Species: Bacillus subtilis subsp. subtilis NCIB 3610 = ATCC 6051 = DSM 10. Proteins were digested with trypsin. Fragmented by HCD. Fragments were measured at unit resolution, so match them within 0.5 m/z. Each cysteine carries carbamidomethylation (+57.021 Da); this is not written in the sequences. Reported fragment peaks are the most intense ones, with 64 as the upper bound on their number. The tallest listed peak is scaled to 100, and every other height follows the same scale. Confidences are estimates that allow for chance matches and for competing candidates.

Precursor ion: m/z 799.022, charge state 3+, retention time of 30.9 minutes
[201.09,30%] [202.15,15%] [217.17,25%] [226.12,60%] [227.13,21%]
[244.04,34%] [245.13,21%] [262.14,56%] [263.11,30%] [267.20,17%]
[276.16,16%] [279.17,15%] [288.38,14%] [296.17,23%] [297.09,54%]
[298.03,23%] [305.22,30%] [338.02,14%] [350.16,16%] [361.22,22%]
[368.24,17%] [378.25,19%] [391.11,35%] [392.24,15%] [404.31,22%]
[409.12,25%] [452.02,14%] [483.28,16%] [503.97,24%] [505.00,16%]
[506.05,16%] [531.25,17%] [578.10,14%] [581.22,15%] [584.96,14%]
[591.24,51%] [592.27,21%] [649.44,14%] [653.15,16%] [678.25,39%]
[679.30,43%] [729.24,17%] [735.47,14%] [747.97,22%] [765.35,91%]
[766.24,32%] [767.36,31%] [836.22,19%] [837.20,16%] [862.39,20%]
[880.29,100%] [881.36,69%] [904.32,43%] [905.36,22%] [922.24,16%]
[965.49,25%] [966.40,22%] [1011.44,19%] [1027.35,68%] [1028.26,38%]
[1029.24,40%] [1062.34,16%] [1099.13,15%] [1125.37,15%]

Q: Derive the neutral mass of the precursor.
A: Neutral mass = 3 × (m/z − 1.00728) = 2394.044 Da.

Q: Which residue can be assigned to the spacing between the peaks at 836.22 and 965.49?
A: Gap 129.27: glutamate (E), residue mass 129.04.

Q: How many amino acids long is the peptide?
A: 21 residues long.

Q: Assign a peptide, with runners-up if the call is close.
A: VTIAEHANECNEFDSSSIESR
Probability correct: 99%
Competing matches: none in contention

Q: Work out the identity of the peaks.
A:
| m/z | ion |
|---|---|
| 262.14 | y2 |
| 391.11 | y3 |
| 591.24 | y5 |
| 678.25 | y6 |
| 765.35 | y7 |
| 880.29 | y8 |
| 1027.35 | y9 |
| 201.09 | b2 |
| 836.22 | b8 |
| 965.49 | b9 |
| 483.28 | b9++ |
| 1125.37 | b10 |
| 296.17 | y5++ or b3-H2O |
| 592.27 | y5 isotope |
| 766.24 | y7 isotope |
| 881.36 | y8 isotope |
| 1028.26 | y9 isotope |

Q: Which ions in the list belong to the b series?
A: b2, b8, b9 and b10.

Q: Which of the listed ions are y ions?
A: y2, y3, y5, y6, y7, y8 and y9.

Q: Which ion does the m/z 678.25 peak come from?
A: m/z 678.25, ion y6, the last 6 residues (SSIESR), charge 1+.